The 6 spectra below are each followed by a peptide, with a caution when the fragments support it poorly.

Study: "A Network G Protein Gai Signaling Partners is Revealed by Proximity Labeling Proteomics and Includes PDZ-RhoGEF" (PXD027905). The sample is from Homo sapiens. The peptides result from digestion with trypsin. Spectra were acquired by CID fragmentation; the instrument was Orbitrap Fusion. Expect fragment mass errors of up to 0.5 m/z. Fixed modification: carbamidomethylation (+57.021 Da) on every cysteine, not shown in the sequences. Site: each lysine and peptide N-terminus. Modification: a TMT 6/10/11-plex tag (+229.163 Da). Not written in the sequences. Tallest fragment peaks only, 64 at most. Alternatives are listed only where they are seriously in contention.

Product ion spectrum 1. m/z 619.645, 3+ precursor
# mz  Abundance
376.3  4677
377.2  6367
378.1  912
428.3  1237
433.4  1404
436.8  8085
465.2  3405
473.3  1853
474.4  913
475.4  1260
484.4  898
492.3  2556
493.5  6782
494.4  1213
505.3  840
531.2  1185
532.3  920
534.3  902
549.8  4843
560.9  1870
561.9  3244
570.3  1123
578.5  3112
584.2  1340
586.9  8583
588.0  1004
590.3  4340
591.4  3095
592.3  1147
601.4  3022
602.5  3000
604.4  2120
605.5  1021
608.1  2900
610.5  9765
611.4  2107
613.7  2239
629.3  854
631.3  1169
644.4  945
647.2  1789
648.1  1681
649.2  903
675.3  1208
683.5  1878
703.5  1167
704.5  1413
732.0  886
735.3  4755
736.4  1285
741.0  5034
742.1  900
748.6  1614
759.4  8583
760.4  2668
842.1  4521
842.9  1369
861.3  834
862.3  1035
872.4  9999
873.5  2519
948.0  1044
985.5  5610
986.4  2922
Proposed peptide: ETALDILHNEN(+0.98)SDR
Match confidence: near certain
Mods: deamidation on N11 | Bonds covered: 8 of 13 | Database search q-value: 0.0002
Assignments:
ion	m/z
y3	377.2
y3 13C	378.1
y7^2+	436.8
b7-H2O^2+ or y8-H2O^2+	484.4
y4	492.3
b7^2+ or y8^2+	493.5
b3	531.2
y9^2+	549.8
b8^2+	561.9
precursor-H2O^3+	613.7
b4	644.4
b10^2+	683.5
b11-H2O^2+	732.0
y6	735.3
y6 13C	736.4
b11^2+	741.0
b5	759.4
b5 13C	760.4
b13^2+	842.1
y7	872.4
y7 13C	873.5
y8 or b7	985.5

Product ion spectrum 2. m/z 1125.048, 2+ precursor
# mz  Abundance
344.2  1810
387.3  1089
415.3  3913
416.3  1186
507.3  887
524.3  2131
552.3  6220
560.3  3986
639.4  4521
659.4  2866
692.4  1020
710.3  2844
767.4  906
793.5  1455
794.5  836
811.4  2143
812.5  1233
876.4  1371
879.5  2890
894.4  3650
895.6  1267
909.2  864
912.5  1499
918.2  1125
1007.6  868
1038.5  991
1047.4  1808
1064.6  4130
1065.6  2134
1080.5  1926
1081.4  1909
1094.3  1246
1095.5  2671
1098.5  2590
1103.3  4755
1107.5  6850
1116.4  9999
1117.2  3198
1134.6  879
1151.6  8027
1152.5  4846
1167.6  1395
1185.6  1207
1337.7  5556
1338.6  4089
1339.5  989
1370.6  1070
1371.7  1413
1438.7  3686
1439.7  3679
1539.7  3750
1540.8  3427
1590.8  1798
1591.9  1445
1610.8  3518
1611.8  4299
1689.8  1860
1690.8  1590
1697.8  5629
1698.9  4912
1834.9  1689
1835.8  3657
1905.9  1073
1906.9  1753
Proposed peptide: no confident match

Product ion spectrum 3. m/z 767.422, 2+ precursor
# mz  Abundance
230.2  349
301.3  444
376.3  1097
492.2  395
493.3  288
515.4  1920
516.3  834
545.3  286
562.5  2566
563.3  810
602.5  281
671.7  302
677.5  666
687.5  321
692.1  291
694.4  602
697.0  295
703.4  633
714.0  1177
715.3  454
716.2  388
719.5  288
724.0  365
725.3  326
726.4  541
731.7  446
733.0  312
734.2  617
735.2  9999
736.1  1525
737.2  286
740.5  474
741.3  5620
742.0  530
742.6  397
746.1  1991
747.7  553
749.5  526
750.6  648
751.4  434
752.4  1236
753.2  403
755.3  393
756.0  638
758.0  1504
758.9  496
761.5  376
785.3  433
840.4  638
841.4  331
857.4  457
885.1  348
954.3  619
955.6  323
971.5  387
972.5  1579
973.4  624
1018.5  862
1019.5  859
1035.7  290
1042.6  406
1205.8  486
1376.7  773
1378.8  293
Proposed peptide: VYAMYN(+0.98)SVK
Match confidence: near certain
Mods: deamidation on N6 | Bonds covered: 7 of 8 | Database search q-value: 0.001
Assignments:
ion	m/z
a1	301.3
y1	376.3
b2	492.2
y3	562.5
y4	677.5
b4	694.4
b5	857.4
y6	971.5
b6	972.5
b6 13C	973.4
y8	1205.8

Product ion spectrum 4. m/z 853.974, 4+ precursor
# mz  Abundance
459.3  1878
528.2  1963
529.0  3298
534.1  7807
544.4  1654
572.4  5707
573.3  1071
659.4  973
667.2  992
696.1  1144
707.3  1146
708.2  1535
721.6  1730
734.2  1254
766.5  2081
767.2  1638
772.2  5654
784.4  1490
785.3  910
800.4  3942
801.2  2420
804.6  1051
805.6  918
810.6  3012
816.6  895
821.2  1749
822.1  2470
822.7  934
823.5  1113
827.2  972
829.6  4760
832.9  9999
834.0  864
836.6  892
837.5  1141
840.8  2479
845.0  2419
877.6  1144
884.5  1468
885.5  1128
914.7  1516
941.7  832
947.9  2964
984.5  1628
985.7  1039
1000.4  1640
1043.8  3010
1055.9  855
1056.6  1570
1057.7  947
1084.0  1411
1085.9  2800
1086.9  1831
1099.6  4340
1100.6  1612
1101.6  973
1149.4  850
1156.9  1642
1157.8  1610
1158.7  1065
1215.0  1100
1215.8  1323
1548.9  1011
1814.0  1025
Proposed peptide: TQIPDTVN(+0.98)GGNSGNLDGEKPPEKK
Match confidence: near certain
Mods: deamidation on N8 | Bonds covered: 10 of 23 | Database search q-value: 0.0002
Assignments:
ion	m/z
b2	459.3
y5^2+	529.0
a3	544.4
b3	572.4
b3 13C	573.3
b12^2+	708.2
b5-H2O or y16-H2O^3+	766.5
y7^2+ or y16^3+	772.2
b5	784.4
b5 13C	785.3
y8^2+	800.4
y17^3+	810.6
y19^3+	877.6
y10^2+	914.7
y4-H2O	941.7
b7	984.5
b7 13C	985.7
y12^2+ or b18^2+	1000.4
y13^2+	1043.8
y5	1056.6
y5 13C	1057.7
b8	1099.6
y17^2+	1215.0
b16	1814.0

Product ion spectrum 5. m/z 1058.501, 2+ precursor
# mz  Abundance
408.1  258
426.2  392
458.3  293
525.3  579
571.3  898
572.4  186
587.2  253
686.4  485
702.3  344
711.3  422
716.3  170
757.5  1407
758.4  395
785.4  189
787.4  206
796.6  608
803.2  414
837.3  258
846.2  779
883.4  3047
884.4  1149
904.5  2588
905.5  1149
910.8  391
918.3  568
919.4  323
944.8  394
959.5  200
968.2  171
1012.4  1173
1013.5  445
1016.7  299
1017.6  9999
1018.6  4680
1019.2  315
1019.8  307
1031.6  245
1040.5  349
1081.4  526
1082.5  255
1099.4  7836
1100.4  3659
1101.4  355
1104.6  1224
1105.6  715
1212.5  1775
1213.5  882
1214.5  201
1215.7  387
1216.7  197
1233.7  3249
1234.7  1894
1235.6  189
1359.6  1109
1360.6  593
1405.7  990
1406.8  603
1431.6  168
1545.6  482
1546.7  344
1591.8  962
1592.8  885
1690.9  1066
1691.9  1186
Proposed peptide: EVIDAFISEN(+0.98)GWVEDY
Match confidence: very likely
Mods: deamidation on N10 | Bonds covered: 11 of 15 | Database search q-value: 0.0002
Assignments:
ion	m/z
y3-H2O	408.1
y3	426.2
b2	458.3
y4	525.3
b3	571.3
b3 13C	572.4
b4	686.4
y5	711.3
b5	757.5
b5 13C	758.4
y7	883.4
y7 13C	884.4
b6	904.5
b6 13C	905.5
y8	1012.4
y8 13C	1013.5
b7	1017.6
b7 13C	1018.6
y9-H2O	1081.4
y9	1099.4
y9 13C	1100.4
b8	1104.6
b8 13C	1105.6
y10	1212.5
y10 13C	1213.5
b9-H2O	1215.7
b9	1233.7
b9 13C	1234.7
y11	1359.6
y11 13C	1360.6
b11	1405.7
b11 13C	1406.8
y13	1545.6
y13 13C	1546.7
b12	1591.8
b12 13C	1592.8
b13	1690.9
b13 13C	1691.9

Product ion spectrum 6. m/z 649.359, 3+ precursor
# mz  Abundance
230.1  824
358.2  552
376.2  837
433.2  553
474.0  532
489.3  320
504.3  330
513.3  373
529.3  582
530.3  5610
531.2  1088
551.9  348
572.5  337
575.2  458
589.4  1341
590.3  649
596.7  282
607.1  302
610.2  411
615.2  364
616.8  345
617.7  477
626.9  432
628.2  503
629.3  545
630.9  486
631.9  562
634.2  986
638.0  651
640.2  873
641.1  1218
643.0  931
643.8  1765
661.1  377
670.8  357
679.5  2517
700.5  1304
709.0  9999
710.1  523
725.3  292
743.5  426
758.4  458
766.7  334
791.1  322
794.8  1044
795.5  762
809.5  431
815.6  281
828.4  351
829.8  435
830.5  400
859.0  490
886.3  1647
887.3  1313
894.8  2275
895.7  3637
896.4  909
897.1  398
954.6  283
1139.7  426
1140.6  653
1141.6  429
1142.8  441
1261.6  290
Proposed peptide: QGN(+0.98)NNQNKPGFLR
Match confidence: likely
Competing matches: QGNNN(+0.98)QNKPGFLR (long shot)
The fragments leave the site open.
Assignments (first sequence):
ion	m/z
b1	358.2
y6^2+	474.0
b3-NH3	513.3
b3	530.3
b3 13C	531.2
y5	589.4
y5 13C	590.3
b8^2+	679.5
y10^2+	709.0
b5	758.4
y11^2+	766.7
y12^2+	794.8
b6	886.3